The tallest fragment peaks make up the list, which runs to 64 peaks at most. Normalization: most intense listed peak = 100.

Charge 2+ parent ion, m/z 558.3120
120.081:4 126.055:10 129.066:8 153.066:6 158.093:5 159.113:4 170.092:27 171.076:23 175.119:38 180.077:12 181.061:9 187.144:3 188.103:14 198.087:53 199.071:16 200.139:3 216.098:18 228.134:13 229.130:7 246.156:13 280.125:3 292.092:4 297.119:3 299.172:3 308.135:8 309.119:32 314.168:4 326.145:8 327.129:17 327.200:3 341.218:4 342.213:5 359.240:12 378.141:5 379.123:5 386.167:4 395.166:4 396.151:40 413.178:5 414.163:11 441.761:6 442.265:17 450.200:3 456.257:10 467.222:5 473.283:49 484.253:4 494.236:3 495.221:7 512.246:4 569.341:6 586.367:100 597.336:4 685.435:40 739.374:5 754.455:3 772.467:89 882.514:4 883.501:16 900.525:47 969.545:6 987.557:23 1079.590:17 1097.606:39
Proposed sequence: QSQSVINLAR
Confidence: confident
Lower-ranked matches: nothing close
Mods: none; Molecular formula: C46H82N16O16; Mass error: -0.0 ppm; Bonds covered: 9 of 9; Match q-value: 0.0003; Neutral mass: 1114.609 Da; Residues whose order the peaks leave open: none
Fragment matches: y1-NH3 at 158.093 | y1 at 175.119 | a2 at 188.103 | b2-H2O at 198.087 | b2-NH3 at 199.071 | internal IN-CO at 200.139 | b2 at 216.098 | internal IN at 228.134 | y2-NH3 at 229.130 | y2 at 246.156 | internal NLA at 299.172 | b3-H2O at 326.145 | b3-NH3 at 327.129 | internal VIN at 327.200 | internal INL at 341.218 | y3-NH3 at 342.213 | y3 at 359.240 | b4-H2O at 413.178 | b4-NH3 at 414.163 | y8-H2O^2 at 441.761 | y4-NH3 at 456.257 | y4 at 473.283 | b5-H2O at 512.246 | y5-NH3 at 569.341 | y5 at 586.367 | y6 at 685.435 | b7-H2O at 739.374 | y7-H2O at 754.455 | y7 at 772.467 | y8-H2O at 882.514 | y8-NH3 at 883.501 | y8 at 900.525 | y9-H2O at 969.545 | y9 at 987.557

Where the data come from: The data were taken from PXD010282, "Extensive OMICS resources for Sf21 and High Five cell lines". The study covers Spodoptera frugiperda and Trichoplusia ni. Sample details: strain: Sf21; material: cells; extract: tryptic peptides, high pH reversed-phase prefractionated; method: MaxQuant Andromeda peak list, HCD FTMS. Proteolytic enzyme: trypsin. Note that fragments of known charge are reported as if singly charged.